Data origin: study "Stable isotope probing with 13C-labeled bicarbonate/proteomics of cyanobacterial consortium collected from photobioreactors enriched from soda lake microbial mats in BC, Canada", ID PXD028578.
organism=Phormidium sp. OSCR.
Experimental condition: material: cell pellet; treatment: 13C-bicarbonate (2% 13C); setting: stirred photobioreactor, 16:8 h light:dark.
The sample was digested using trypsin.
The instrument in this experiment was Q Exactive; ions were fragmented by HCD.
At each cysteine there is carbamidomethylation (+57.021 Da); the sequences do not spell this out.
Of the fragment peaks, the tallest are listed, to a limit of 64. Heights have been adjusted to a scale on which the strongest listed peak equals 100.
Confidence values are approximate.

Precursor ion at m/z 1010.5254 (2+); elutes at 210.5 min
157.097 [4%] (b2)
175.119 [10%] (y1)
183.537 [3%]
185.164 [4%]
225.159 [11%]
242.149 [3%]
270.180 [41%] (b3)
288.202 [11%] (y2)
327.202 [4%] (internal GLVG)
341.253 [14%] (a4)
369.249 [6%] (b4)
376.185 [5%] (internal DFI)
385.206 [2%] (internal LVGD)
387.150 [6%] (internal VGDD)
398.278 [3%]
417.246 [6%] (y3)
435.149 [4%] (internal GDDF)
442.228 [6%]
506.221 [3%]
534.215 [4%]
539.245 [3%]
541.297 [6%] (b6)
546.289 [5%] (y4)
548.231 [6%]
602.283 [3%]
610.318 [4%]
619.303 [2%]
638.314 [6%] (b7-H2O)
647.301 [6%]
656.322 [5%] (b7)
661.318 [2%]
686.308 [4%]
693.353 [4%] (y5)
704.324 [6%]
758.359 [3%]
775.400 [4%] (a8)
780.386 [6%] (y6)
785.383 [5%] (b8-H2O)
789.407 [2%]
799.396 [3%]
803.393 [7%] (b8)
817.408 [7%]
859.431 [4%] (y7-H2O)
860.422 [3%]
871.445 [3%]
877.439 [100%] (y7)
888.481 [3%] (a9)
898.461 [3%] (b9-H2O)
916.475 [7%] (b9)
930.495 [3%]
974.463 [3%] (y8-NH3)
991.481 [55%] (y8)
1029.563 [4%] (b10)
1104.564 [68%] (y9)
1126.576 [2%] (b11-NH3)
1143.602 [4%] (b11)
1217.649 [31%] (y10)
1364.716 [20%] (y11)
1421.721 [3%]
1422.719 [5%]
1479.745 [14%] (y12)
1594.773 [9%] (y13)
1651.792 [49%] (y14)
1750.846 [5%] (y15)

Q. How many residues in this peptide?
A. It has 18 residues.

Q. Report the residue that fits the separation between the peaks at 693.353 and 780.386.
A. A gap of 87.033 fits serine (S), residue mass 87.032.

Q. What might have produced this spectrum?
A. VGLVGDDFILNPSFEEIR
Confidence: very strong, 99%

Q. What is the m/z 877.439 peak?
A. The peak at m/z 877.439 is y7: the last 7 residues (PSFEEIR), charge 1+.

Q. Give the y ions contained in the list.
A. y1, y2, y3, y4, y5, y6, y7, y8, y9, y10, y11, y12, y13, y14 and y15.

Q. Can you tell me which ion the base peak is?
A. m/z 877.439: y7, the last 7 residues (PSFEEIR), charge 1+.